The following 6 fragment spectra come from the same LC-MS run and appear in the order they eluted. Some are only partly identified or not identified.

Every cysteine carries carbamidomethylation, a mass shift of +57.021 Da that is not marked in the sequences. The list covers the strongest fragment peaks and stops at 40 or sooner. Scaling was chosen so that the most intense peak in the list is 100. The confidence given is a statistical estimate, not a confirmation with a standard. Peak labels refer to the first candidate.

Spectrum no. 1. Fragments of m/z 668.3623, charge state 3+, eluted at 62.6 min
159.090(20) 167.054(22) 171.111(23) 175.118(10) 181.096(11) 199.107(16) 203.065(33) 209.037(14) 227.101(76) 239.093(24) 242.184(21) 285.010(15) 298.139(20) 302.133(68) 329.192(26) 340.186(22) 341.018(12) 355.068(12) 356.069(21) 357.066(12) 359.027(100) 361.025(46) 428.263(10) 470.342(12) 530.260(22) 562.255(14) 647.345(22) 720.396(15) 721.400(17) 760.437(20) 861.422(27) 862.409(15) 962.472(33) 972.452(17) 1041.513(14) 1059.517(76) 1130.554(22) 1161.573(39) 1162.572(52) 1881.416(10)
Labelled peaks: y1 175.118 | y3 329.192 | y4 428.263 | y7 861.422 | y8 962.472 | y9 1059.517 | y9(2+) 530.260 | y10 1130.554 | b2 242.184 | b5 647.345 | b6 760.437 | y9-H2O 1041.513 | immonium W 159.090
Best match: IKNYQIIAPTTW(+31.99)NVGPR (confidence 85%)

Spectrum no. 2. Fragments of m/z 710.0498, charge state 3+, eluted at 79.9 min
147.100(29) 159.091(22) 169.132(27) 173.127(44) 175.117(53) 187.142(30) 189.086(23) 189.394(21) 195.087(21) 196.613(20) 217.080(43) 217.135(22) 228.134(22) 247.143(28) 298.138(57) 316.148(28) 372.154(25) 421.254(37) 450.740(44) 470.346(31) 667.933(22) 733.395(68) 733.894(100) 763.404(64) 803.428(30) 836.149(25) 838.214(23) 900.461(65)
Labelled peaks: y1 175.117 | y3 421.254 | y7 763.404 | y8 900.461 | y8(2+) 450.740 | y14(2+) 733.395 | b2 217.080 | b3 316.148 | b3-H2O 298.138 | a2 189.086 | HG internal 195.087 | GLG internal 228.134 | VF internal 247.143 | y14(2+) iso1 733.894
Best match: DTVFAKPVAQGLHGLGDVFR as its M+1 isotope (confidence 90%)

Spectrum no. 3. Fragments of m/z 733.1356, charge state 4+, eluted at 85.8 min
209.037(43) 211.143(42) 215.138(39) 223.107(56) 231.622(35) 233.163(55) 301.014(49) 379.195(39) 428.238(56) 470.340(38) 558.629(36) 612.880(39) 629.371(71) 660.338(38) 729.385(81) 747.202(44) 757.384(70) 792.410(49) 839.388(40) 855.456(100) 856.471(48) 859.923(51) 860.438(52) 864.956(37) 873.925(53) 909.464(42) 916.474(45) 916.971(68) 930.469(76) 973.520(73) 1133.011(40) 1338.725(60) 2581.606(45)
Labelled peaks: y6 629.371 | y8 855.456 | y8(2+) 428.238 | b13(2+) 792.410 | b14(2+) 873.925 | b15(2+) 930.469
Best match: FYSDRRPYLLNSAYLLTPEGQVLGR as its M+1 isotope (confidence 60%)

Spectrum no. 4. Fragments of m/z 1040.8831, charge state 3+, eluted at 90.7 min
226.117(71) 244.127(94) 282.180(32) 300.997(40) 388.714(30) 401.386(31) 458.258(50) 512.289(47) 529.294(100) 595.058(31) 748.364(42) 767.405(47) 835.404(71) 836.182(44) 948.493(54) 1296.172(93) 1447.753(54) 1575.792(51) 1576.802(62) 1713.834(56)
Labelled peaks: y9 835.404 | y10 948.493 | y15 1447.753 | y17 1575.792 | y27(2+) 1296.172 | b4 458.258 | b5 529.294 | DK internal 244.127 | PAI internal 282.180 | y17 iso1 1576.802
Best match: TLDKAPAIAAQVDLHGAASLLDLGGGPGTYAR as its M+1 isotope (confidence 60%)

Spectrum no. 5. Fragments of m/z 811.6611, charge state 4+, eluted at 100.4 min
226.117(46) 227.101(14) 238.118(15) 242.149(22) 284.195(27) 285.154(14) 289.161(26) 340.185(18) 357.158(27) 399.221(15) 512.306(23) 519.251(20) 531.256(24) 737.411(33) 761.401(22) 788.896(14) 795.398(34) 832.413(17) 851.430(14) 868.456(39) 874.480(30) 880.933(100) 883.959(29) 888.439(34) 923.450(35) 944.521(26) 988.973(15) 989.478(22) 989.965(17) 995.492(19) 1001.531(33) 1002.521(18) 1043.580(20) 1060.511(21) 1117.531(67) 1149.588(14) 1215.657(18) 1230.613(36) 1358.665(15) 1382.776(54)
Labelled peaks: y2 289.161 | y4 519.251 | y6 795.398 | y7 923.450 | y8 1060.511 | y9 1117.531 | y10 1230.613 | y11 1358.665 | y13(2+) 788.896 | y14(2+) 832.413 | y15(2+) 880.933 | y17(2+) 988.973 | b3 284.195 | b5 512.306 | b7 737.411 | b8 868.456 | b8-NH3 851.430 | b11-NH3 1149.588 | PQ internal 226.117 | EP internal 227.101 | IQ internal 242.149 | QGV internal 285.154 | PQM internal 357.158 | GLLD internal 399.221 | PSAFQ internal 531.256 | y17(2+) iso1 989.478
Best match: LGLLDPQMIQGVSEPSAFQIGHQYLTENR as its M+2 isotope (confidence 98%)

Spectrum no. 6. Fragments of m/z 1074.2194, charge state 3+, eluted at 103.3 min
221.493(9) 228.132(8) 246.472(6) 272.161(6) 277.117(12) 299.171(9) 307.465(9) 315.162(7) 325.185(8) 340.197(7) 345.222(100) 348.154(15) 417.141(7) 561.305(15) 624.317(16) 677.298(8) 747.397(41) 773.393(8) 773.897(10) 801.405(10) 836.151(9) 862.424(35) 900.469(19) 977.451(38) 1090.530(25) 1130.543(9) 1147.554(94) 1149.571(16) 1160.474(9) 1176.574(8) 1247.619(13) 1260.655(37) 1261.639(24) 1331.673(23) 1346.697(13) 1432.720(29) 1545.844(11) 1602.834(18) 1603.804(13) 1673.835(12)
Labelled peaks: y3 345.222 | y5 561.305 | y7 747.397 | y8 862.424 | y9 977.451 | y10 1090.530 | y11 1147.554 | y12 1260.655 | y13 1331.673 | y14 1432.720 | y16 1602.834 | b8 801.405 | b9 900.469 | b11 1176.574 | b12 1247.619 | b12(2+) 624.317 | b13 1346.697 | b15(2+) 773.393 | b17 1673.835 | y11-NH3 1130.543 | NL internal 228.132 | GIT internal 272.161 | FE internal 277.117 | AVQ internal 299.171 | SNL internal 315.162 | FEA internal 348.154 | b15(2+) iso1 773.897
Best match: VKSNLDSGVFEAVQAAGITALGLDDSVTDGIR as its M+2 isotope (confidence 95%)

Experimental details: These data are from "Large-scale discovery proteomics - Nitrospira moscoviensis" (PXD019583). This sample is of Nitrospira moscoviensis origin. Experimental condition: run type: fraction series; strain: M-1; genome: NZ_CP011801.1; material: cells; medium: NOB mineral salts medium with nitrite; setting: membrane bioreactor, steady state; extract: soluble protein fraction, high pH reversed-phase fractionated; fraction: high pH fraction 7. Digest: trypsin. Which instrument? Q Exactive.